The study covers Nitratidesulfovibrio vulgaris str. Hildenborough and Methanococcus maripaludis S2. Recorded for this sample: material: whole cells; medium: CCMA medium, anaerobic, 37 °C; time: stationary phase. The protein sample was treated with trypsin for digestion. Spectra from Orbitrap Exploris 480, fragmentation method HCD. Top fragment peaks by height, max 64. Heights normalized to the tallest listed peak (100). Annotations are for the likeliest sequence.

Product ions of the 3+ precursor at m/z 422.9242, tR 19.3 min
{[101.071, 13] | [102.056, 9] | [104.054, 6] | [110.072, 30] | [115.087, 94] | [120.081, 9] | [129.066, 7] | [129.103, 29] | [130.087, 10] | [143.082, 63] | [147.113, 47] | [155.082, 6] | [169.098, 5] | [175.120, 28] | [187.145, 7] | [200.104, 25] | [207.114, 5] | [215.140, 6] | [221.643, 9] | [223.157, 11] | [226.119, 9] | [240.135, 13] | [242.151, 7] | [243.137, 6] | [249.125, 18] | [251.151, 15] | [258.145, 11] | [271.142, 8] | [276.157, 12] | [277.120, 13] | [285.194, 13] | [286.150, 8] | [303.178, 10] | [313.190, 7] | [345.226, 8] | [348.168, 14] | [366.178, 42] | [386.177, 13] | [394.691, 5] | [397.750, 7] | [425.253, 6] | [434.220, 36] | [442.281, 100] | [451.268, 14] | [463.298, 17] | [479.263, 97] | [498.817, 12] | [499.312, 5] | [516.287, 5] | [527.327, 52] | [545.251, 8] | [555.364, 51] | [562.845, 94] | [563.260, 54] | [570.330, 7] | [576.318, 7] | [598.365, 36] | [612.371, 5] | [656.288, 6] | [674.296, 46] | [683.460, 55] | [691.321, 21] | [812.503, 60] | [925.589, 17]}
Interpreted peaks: 175.120 [y1+], 345.226 [y3+], 442.281 [y4+], 221.643 [y4++], 555.364 [y5+], 683.460 [y6+], 812.503 [y7+], 925.589 [y8+], 463.298 [y8++], 498.817 [y9++], 527.327 [y10++], 562.845 [y11++], 598.365 [y12++], 143.082 [b2+], 271.142 [b4+], 425.253 [y4-NH3+], 397.750 [y7-H2O++], 115.087 [a2+], 101.071 [int(AG-CO)], 129.066 [int(AG)], 200.104 [int(AAG)], 215.140 [int(LE-CO)], 240.135 [int(EK-H2O)], 242.151 [int(GAL)], 243.137 [int(LE)], 258.145 [int(EK)], 313.190 [int(AGAL)], 102.056 [Imm-E]
Leading candidate: AAAGALEKLPVAR, high
Precursor error: +4.1 ppm; Backbone bonds with an ion: 11 of 12; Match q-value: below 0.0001; Protein: RNA methyltransferase, TrmH family, group 3 (DVU_0042, Q72G19); Protein positions: 143-155; Stretches of unproven order: V11-A12
Probable co-eluting peptide: HIDLPQEMQR, charge 3, m/z 422.88; its peaks: 251.151 [b2+], 303.178 [y2+], 366.178 [b3+], 434.220 [y3+], 479.263 [b4+], 563.260 [y4+], 576.318 [b5+], 691.321 [y5+]